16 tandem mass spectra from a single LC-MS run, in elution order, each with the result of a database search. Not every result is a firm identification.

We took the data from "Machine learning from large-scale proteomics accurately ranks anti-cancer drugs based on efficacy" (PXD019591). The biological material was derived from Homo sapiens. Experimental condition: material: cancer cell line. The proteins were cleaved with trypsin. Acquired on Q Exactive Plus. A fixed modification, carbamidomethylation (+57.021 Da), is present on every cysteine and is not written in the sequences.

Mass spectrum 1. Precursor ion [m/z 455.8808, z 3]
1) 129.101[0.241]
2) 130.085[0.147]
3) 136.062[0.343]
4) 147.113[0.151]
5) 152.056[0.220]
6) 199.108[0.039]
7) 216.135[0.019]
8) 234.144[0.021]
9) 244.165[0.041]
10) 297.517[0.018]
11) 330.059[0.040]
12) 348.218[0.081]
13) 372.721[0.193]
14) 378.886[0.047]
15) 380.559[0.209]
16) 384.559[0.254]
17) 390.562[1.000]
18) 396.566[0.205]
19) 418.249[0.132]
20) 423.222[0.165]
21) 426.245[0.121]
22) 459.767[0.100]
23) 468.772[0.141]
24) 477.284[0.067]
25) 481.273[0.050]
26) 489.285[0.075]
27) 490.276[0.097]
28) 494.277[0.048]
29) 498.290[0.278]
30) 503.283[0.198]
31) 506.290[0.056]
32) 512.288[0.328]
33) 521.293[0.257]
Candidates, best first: unknown

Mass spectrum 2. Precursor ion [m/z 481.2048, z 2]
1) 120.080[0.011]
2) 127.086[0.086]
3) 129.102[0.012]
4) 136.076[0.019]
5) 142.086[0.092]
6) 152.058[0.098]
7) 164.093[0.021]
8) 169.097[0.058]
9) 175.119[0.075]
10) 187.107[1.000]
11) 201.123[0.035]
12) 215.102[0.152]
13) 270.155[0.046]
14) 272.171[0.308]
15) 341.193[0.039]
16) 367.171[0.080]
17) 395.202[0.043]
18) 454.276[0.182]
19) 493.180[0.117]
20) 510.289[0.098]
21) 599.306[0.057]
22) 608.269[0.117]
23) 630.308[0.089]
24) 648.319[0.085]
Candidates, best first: none found

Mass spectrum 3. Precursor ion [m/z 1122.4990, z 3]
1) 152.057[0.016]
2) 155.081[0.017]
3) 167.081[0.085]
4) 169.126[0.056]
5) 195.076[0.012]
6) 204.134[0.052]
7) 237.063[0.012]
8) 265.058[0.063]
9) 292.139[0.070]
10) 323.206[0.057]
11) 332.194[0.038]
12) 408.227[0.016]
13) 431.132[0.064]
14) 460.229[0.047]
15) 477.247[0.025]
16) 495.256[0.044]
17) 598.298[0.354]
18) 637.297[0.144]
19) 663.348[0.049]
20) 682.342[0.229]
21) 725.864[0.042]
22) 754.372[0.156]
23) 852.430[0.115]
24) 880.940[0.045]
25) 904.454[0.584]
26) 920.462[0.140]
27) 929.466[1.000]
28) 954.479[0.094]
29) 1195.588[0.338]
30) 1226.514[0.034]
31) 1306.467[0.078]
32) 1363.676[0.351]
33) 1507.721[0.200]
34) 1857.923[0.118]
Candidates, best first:
1. (ac)-AAPS(ph)PSGGGGSGGGSGSGTPGPVGSPAPGHPAVSSMQGK (uncertain, 40%)
2. (ac)-AAPSPSGGGGSGGGSGSGT(ph)PGPVGSPAPGHPAVSSMQGK (outside chance, 10%)
3. (ac)-AAPSPSGGGGSGGGSGS(ph)GTPGPVGSPAPGHPAVSSMQGK (outside chance, 10%)
4. (ac)-AAPSPSGGGGSGGGS(ph)GSGTPGPVGSPAPGHPAVSSMQGK (outside chance, 10%)
The site of the modification is ambiguous.
Fragment matches (top candidate):
- 204.134: y2 +GK
- 332.194: y3 +Q
- 637.297: y6 +SSM
- 904.454: y9 +PAV
- 1195.588: y12 +PGH
- 598.298: y12++
- 1363.676: y14 +PA
- 682.342: y14++
- 725.864: y15++ +S
- 1507.721: y16 +G
- 754.372: y16++
- 852.430: y18++ +PV
- 880.940: y19++ +G
- 1857.923: y20 +P
- 929.466: y20++
- 920.462: y20-H2O++
- 167.081: b2-H2O
- 431.132: b4-H2O
- 155.081: int PG
- 237.063: int PS(ph)-CO
- 265.058: int PS(ph)
- 292.139: int PGH
- 460.229: int PAPGH
- 495.256: int PGPVGS

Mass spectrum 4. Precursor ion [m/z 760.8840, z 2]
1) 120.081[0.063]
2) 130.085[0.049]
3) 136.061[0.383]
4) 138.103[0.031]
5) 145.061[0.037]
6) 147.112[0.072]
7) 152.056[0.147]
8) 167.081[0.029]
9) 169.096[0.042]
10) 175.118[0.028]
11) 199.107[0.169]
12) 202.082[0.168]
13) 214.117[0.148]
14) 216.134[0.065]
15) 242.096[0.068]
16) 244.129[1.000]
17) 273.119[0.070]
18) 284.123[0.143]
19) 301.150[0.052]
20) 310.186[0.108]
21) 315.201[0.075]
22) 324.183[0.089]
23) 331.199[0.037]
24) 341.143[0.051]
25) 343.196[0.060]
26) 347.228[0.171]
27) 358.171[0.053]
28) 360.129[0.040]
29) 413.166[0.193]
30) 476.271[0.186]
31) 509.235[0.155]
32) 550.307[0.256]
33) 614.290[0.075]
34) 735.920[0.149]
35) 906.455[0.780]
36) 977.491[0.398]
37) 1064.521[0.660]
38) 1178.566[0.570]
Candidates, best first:
1. RSRSGEGEVSGLMR (outside chance, 25%)
2. AATVY(ph)KTKGFAQR (outside chance, 10%)
More than one sequence is compatible with the scan.
Fragment matches (top candidate):
- 175.118: y1 +R
- 476.271: y4 +GLM
- 977.491: y9
- 509.235: y10-NH3++

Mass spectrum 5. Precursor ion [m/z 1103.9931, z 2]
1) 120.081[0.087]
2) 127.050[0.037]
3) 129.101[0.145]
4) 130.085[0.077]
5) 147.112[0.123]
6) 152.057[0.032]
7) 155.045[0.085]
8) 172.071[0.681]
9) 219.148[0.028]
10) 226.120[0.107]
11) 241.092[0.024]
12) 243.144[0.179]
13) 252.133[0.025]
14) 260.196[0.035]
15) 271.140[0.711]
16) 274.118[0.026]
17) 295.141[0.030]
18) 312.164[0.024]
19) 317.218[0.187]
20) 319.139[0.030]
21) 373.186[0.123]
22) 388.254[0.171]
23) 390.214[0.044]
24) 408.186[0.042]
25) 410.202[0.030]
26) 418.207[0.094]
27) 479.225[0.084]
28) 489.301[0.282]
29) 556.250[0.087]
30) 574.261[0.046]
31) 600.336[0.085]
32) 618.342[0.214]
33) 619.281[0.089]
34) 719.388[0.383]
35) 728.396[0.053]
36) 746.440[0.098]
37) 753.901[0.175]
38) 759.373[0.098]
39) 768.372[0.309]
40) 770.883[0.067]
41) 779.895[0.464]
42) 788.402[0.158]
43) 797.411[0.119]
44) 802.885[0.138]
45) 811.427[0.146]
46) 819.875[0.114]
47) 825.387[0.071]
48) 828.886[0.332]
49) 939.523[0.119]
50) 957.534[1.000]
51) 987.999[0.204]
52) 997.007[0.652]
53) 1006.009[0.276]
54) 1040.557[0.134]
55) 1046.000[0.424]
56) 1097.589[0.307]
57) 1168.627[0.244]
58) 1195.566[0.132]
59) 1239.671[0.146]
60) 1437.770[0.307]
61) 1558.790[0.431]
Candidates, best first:
1. GNVFSS(ph)PTAAGT(ph)PNKETAGLK (secure, 98%)
Mass error: +0.4 ppm
Share of listed intensity explained: 58%
Bond coverage: 13 of 20
Fragment matches:
- 147.112: y1 +K
- 260.196: y2 +L
- 317.218: y3 +G
- 388.254: y4 +A
- 489.301: y5 +T
- 618.342: y6 +E
- 746.440: y7 +K
- 957.534: y9 +PN
- 1195.566: y11 +GT(ph)
- 768.372: y15++
- 172.071: b2 +GN
- 271.140: b3 +V
- 418.207: b4 +F
- 129.101: y1-H2O
- 130.085: y1-NH3
- 600.336: y6-H2O
- 939.523: y9-H2O
- 1097.589: y11-H3PO4
- 1168.627: y12-H3PO4
- 1239.671: y13-H3PO4
- 1437.770: y15-H3PO4
- 719.388: y15-H3PO4++
- 759.373: y15-H2O++
- 802.885: y16-H3PO4++
- 155.045: b2-NH3
- 574.261: b6-H3PO4
- 243.144: a3
- 390.214: a4
- 120.081: imm F

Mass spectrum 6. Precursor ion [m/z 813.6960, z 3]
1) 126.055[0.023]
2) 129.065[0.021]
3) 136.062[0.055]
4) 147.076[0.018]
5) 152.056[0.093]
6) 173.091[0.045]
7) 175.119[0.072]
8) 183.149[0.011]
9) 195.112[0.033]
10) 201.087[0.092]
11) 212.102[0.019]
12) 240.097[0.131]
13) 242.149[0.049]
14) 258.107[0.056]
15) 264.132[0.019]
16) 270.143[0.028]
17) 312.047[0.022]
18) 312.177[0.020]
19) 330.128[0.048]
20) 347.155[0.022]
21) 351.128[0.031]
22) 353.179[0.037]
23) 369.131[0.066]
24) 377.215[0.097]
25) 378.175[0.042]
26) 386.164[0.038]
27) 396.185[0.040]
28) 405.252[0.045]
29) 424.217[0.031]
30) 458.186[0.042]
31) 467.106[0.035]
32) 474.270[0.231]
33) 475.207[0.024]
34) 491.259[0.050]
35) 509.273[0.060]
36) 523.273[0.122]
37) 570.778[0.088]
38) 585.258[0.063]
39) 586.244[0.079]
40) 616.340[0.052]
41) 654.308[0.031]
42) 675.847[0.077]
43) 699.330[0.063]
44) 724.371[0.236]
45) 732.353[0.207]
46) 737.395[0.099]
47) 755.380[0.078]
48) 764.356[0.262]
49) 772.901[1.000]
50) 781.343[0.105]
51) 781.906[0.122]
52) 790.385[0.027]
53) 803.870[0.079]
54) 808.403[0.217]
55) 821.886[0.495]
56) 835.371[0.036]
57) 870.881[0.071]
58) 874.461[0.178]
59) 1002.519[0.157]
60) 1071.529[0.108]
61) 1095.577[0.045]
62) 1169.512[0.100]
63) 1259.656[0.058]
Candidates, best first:
1. AEEQQLPPPLS(ph)PPS(ph)PSTPNHR (probable, 95%)
Mass error: -0.3 ppm
Share of listed intensity explained: 29%
Bond coverage: 10 of 20
Fragment matches:
- 175.119: y1 +R
- 312.177: y2 +H
- 523.273: y4 +PN
- 808.403: y7 +PST
- 1169.512: y10 +PPS(ph)
- 585.258: y10++
- 870.881: y15++
- 201.087: b2 +AE
- 330.128: b3 +E
- 458.186: b4 +Q
- 586.244: b5 +Q
- 699.330: b6 +L
- 1071.529: y10-H3PO4
- 821.886: y15-H3PO4++
- 173.091: a2
- 386.164: int EQQ
- 405.252: int LPPP

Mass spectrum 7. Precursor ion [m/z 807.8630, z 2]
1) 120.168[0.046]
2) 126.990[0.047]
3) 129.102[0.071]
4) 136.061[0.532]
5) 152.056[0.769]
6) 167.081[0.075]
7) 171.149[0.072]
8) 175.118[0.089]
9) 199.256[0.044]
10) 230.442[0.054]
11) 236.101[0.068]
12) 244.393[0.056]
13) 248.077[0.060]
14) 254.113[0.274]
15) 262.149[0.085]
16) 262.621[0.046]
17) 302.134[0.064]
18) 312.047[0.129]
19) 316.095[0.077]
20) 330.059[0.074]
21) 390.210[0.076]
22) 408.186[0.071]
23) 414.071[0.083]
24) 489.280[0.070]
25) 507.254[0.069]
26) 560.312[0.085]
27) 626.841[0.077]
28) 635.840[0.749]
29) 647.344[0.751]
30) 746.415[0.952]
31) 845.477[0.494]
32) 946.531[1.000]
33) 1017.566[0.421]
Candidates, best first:
1. MDS(ph)PSATVVSAVQSR (secure, 98%)
Mass error: -0.4 ppm
Share of listed intensity explained: 65%
Bond coverage: 11 of 14
Fragment matches:
- 175.118: y1 +R
- 262.149: y2 +S
- 390.210: y3 +Q
- 489.280: y4 +V
- 560.312: y5 +A
- 647.344: y6 +S
- 746.415: y7 +V
- 845.477: y8 +V
- 946.531: y9 +T
- 1017.566: y10 +A
- 414.071: b3 +MDS(ph)
- 635.840: y13-H3PO4++
- 316.095: b3-H3PO4

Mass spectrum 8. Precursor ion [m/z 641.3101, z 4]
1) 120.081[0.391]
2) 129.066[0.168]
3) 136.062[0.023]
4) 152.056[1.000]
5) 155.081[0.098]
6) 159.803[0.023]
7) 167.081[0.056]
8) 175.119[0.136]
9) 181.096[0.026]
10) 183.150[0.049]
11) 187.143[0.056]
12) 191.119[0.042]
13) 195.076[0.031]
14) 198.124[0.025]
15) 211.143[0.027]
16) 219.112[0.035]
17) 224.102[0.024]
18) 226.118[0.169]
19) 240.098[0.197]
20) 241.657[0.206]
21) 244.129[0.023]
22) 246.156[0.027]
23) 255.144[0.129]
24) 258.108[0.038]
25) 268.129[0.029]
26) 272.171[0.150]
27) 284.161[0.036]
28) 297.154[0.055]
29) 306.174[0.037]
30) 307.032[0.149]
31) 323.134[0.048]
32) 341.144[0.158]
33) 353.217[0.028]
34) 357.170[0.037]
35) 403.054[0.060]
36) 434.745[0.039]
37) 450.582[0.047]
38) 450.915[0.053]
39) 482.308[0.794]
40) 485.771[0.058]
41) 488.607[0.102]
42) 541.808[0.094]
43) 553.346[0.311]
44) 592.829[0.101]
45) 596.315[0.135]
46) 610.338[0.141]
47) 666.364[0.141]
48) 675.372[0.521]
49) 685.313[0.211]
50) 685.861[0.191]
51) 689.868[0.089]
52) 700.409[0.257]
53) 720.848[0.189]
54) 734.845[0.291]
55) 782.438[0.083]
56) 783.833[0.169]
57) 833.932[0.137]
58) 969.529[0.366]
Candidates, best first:
1. MRS(ph)PQPARPGS(ph)AAVPGAAFAPIPR (probable, 90%)
Mass error: -0.6 ppm
Share of listed intensity explained: 40%
Bond coverage: 6 of 23
Fragment matches:
- 175.119: y1 +R
- 272.171: y2 +P
- 482.308: y4 +PI
- 241.657: y4++
- 553.346: y5 +A
- 700.409: y6 +F
- 783.833: b14++
- 255.144: y2-NH3
- 357.170: b3-H3PO4
- 685.313: b13-H3PO4++
- 734.845: b14-H3PO4++
- 226.118: int PGA
- 297.154: int QPA
- 120.081: imm F

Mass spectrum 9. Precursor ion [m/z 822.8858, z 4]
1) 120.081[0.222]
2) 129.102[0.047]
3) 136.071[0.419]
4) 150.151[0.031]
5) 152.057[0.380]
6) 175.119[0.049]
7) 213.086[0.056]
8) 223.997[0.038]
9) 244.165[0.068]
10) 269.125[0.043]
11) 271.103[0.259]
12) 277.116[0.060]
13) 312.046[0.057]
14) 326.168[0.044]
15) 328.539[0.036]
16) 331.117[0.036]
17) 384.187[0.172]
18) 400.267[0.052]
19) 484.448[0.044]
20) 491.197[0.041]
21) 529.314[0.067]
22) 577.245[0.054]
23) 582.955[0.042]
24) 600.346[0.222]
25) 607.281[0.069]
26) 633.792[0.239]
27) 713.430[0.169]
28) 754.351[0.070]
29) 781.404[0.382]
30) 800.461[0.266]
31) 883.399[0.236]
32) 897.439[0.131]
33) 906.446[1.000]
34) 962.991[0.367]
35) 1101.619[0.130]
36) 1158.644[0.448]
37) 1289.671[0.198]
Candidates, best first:
1. SNS(ph)IPTHEAAFELYSGSQMGSTLSLAERPK (uncertain, 45%)
2. S(ph)NSIPTHEAAFELYSGSQMGSTLSLAERPK (uncertain, 40%)
The site of the modification is ambiguous.
Fragment matches (top candidate):
- 244.165: y2 +PK
- 400.267: y3 +R
- 529.314: y4 +E
- 600.346: y5 +A
- 713.430: y6 +L
- 800.461: y7 +S
- 1101.619: y10 +STL
- 1158.644: y11 +G
- 781.404: y15++
- 906.446: y17++ +YS
- 962.991: y18++ +L
- 129.102: y1-H2O
- 897.439: y17-H2O++
- 271.103: b3-H3PO4
- 384.187: b4-H3PO4
- 633.792: b12-H3PO4++
- 277.116: int FE
- 607.281: int PTHEAA
- 120.081: imm F

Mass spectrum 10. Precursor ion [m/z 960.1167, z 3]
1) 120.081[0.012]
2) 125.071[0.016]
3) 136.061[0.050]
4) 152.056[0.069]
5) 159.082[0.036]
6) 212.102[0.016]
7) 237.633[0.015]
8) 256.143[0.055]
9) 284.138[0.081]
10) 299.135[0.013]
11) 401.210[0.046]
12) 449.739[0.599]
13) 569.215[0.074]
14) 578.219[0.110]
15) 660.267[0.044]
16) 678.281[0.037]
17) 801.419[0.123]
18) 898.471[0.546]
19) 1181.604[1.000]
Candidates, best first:
1. RESGS(ph)GPSTDTLSAASLPWPPGSSQLGR (outside chance, 15%)
2. RESGSGPS(ph)TDTLSAASLPWPPGSSQLGR (outside chance, 15%)
3. RES(ph)GSGPSTDTLSAASLPWPPGSSQLGR (outside chance, 10%)
4. RESGSGPST(ph)DTLSAASLPWPPGSSQLGR (outside chance, 10%)
The site of the modification is ambiguous.
Fragment matches (top candidate):
- 801.419: y8
- 401.210: y8++
- 898.471: y9 +P
- 449.739: y9++
- 1181.604: y11 +PW
- 578.219: b11++
- 678.281: b13++ +LS
- 569.215: b11-H2O++
- 256.143: int PW-CO
- 284.138: int PW

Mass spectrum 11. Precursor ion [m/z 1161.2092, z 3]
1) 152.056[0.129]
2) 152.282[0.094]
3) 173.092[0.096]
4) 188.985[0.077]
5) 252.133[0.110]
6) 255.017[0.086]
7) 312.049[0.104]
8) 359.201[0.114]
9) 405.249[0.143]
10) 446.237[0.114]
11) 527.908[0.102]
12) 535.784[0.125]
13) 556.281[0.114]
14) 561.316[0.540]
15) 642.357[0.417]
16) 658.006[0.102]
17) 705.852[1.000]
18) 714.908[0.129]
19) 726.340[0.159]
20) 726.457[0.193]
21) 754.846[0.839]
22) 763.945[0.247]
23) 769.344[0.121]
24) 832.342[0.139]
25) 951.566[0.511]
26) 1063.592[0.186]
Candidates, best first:
1. SSPGLYTSPGQDSLQPTAVSPPYGGDIS(ph)PVSPSR (uncertain, 60%)
Fragment matches:
- 359.201: y3 +PSR
- 446.237: y4 +S
- 642.357: y6 +PV
- 754.846: y14++
- 705.852: y14-H3PO4++
- 173.092: int TA

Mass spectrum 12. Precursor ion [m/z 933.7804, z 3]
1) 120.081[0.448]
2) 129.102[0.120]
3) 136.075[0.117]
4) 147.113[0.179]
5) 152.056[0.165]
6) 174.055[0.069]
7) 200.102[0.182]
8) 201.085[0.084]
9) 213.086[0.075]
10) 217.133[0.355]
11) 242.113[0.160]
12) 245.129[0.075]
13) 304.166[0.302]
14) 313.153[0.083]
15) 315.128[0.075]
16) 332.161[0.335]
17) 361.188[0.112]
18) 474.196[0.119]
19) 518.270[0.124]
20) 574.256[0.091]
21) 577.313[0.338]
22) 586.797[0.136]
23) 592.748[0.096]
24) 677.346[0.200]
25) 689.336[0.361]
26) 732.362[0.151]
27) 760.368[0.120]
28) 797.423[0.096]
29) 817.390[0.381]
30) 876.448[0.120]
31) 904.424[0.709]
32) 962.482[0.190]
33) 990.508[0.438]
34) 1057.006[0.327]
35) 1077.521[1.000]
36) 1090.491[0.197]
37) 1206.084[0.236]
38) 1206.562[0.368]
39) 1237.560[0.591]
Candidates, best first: none found

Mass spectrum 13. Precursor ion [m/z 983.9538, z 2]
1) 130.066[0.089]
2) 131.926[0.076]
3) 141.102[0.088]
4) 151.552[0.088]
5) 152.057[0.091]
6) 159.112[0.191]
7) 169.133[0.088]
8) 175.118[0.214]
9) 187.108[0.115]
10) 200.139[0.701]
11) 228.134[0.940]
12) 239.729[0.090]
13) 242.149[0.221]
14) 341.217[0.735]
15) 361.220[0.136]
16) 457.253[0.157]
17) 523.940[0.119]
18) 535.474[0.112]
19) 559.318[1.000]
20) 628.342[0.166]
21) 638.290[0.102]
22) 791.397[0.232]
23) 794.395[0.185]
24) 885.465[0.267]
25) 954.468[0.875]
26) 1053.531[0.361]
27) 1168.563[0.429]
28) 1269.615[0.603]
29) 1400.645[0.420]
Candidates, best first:
1. NLLQMTDVYYS(ph)PTSVR (probable, 90%)
Mass error: +1.2 ppm
Share of listed intensity explained: 83%
Bond coverage: 5 of 15
Fragment matches:
- 175.118: y1 +R
- 361.220: y3 +SV
- 559.318: y5 +PT
- 228.134: b2 +NL
- 341.217: b3 +L
- 628.342: y6-H3PO4
- 791.397: y7-H3PO4
- 954.468: y8-H3PO4
- 1053.531: y9-H3PO4
- 1168.563: y10-H3PO4
- 1269.615: y11-H3PO4
- 1400.645: y12-H3PO4
- 200.139: a2
- 159.112: int SV-CO
- 187.108: int SV
- 242.149: int LQ

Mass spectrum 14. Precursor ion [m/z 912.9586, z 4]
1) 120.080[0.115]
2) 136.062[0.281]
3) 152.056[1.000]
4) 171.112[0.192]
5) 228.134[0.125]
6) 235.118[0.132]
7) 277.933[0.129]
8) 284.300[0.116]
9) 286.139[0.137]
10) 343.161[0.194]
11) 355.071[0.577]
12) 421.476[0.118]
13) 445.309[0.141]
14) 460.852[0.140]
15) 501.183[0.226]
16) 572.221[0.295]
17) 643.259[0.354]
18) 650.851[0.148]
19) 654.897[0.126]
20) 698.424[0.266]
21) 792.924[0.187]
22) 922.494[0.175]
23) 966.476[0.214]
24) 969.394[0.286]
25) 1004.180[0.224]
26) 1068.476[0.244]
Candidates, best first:
1. IGDGLSPLPHLTESSSFLSTVTSVSRDS(ph)PIGNLGK (outside chance, 20%)
2. IGDGLS(ph)PLPHLTESSSFLSTVTSVSRDSPIGNLGK (outside chance, 15%)
The site of the modification is ambiguous.
Fragment matches (top candidate):
- 698.424: y7
- 171.112: b2 +IG
- 286.139: b3 +D
- 343.161: b4 +G
- 120.080: imm F

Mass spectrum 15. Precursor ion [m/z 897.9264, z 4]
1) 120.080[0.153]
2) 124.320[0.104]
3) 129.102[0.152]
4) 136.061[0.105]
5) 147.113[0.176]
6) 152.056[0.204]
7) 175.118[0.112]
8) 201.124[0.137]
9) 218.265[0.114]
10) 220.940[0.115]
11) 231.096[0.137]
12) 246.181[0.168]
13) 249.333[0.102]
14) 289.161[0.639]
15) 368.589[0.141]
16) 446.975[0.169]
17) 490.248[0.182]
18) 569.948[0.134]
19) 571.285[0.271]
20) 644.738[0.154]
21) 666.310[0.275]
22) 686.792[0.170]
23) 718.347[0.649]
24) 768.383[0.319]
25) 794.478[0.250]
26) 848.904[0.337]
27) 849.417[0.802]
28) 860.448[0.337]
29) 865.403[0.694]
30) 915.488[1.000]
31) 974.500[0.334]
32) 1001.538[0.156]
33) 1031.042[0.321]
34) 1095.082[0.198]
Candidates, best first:
1. RGEDLFM(ox)CM(ox)DIQLVEALCGFQKPISTLDNR (probable, 90%)
Mass error: -3.2 ppm
Share of listed intensity explained: 55%
Bond coverage: 11 of 29
Fragment matches:
- 175.118: y1 +R
- 289.161: y2 +N
- 915.488: y8
- 768.383: y13++
- 860.448: y15++ +AL
- 974.500: y17++ +VE
- 1031.042: y18++ +L
- 1095.082: y19++ +Q
- 571.285: b5
- 718.347: b6 +F
- 865.403: b7 +M(ox)
- 201.124: int IS
- 120.080: imm F

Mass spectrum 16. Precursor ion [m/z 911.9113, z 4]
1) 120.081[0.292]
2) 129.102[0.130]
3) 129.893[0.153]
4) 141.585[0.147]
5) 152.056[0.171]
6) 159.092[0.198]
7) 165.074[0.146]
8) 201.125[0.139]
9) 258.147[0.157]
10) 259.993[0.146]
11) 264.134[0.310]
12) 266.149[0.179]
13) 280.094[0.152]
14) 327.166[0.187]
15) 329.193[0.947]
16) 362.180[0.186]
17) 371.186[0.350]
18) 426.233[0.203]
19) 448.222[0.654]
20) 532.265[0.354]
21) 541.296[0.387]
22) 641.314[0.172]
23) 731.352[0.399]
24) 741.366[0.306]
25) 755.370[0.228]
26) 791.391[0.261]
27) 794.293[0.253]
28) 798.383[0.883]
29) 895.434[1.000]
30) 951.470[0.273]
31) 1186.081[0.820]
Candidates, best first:
1. ESLPTS(ph)PPWTPGASRPPSSLDGWVS(ph)PGPWEPGR (outside chance, 25%)
2. ESLPTSPPWT(ph)PGASRPPSSLDGWVS(ph)PGPWEPGR (outside chance, 10%)
3. ES(ph)LPTSPPWTPGASRPPSSLDGWVS(ph)PGPWEPGR (outside chance, 10%)
4. ESLPT(ph)SPPWTPGASRPPSSLDGWVS(ph)PGPWEPGR (outside chance, 5%)
The site of the modification is ambiguous.
Fragment matches (top candidate):
- 329.193: y3 +PGR
- 741.366: y6 +PWE
- 371.186: y6++
- 798.383: y7 +G
- 895.434: y8 +P
- 448.222: y8++
- 362.180: y6-H2O++
- 532.265: y10-H3PO4++
- 1186.081: y23-H3PO4++
- 791.391: b8-H3PO4
- 327.166: int TPGA
- 159.092: imm W